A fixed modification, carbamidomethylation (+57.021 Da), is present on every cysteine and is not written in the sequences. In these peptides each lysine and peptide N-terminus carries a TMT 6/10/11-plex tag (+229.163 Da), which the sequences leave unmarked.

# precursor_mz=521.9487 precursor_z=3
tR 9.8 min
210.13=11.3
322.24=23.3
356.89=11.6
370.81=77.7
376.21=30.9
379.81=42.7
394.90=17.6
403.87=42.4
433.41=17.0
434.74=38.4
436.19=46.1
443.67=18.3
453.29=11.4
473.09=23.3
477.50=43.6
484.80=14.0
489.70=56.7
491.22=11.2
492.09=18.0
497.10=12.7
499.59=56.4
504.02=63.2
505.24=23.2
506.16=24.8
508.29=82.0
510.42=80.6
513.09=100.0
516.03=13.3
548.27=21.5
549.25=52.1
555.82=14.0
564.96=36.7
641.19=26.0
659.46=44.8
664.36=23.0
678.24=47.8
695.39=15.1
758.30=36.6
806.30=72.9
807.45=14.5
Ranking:
1. PSSGTVQELNFR | confident, 99%
Formula: C65[13C]4H111N18[15N]O22; Matched intensity: 59%; Backbone bonds with an ion: 8 of 11; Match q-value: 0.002; Neutral mass: 1562.824 Da; Residues the ladder does not order: P1-G4
Peak assignments: y2 322.24 | b6-H2O²⁺ 370.81 | b6²⁺ 379.81 | y6²⁺ 403.87 | b7-H2O²⁺ 434.74 | y3 436.19 | b7²⁺ 443.67 | y7²⁺ 453.29 | a3 473.09 | y8²⁺ 504.02 | b8²⁺ 508.29 | precursor-H2O³⁺ 516.03 | y4 549.25 | b9-H2O²⁺ 555.82 | b9²⁺ 564.96 | b5-H2O 641.19 | b5 659.46 | y5 678.24 | b11²⁺ 695.39 | b6 758.30 | y6 806.30 | y6+i 807.45

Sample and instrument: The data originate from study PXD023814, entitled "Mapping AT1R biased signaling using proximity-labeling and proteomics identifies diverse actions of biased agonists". The sample is from Homo sapiens. Recorded for this sample: material: cells (streptavidin-enriched proximity-labeled proteins); genotype: doxycycline-inducible AT1R-APEX overexpression; extract: biotin-streptavidin enrichment; method: TMT multiplexed labeling, Orbitrap. Protease used: trypsin. The technique used to fragment the peptides was CID. Fragment m/z values are accurate only to about 0.5.